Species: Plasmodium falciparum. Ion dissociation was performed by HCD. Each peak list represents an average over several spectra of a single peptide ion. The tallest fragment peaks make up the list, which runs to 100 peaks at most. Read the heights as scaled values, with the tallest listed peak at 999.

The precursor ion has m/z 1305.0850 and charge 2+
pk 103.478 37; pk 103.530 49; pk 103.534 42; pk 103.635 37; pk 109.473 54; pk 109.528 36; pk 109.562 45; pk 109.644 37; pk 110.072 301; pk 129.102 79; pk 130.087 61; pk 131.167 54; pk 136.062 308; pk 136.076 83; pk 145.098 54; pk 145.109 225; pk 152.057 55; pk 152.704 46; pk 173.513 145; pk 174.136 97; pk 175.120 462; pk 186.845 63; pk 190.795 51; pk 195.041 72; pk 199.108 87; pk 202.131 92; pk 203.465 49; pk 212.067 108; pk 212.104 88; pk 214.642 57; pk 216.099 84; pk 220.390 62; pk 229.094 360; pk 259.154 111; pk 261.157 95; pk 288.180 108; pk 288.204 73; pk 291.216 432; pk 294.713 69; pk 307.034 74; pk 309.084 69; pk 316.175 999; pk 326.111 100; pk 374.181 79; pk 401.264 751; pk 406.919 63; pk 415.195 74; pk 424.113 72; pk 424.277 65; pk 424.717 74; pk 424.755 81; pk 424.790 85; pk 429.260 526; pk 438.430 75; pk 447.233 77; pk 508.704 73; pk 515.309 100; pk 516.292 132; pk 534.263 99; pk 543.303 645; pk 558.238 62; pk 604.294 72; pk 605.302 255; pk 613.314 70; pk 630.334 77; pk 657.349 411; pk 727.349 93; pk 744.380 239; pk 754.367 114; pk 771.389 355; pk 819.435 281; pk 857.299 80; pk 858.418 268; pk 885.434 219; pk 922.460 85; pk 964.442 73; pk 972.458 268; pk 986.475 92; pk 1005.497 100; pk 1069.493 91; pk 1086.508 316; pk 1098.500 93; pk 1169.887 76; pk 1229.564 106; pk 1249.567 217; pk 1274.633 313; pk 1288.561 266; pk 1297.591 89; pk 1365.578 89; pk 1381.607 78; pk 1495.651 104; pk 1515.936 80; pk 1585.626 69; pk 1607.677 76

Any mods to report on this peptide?
Yes, specifically an iTRAQ 4-plex tag on the N-terminus.

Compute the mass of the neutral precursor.
The calculation (m/z − 1.00728) × 2 returns 2608.155 Da.

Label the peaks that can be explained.
| m/z | ion |
|---|---|
| 136.08 | immonium Y |
| 145.11 | whole tag |
| 174.14 | a1 |
| 175.12 | y1 |
| 202.13 | b1 |
| 216.10 | internal NT |
| 229.09 | internal NN |
| 288.18 | a2 |
| 288.20 | y2 |
| 316.18 | b2 |
| 401.26 | a3 |
| 429.26 | b3 |
| 515.31 | a4 |
| 516.29 | y4 |
| 543.30 | b4 |
| 613.31 | y5-NH3 |
| 630.33 | y5 |
| 657.35 | b5 |
| 727.35 | y6-NH3 |
| 744.38 | y6 |
| 754.37 | b6-NH3 |
| 771.39 | b6 |
| 858.42 | y7 |
| 885.43 | b7 |
| 972.46 | y8 |
| 986.48 | b8 |
| 1069.49 | y9-NH3 |
| 1086.51 | y9 |
| 1098.50 | b9-NH3 |
| 1229.56 | b10 |
| 1249.57 | y10 |

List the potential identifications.
[iTRAQ4plex]-GNINNNNTENMYNNNNNNNIR
Confidence: 0.99
Other possibilities: none close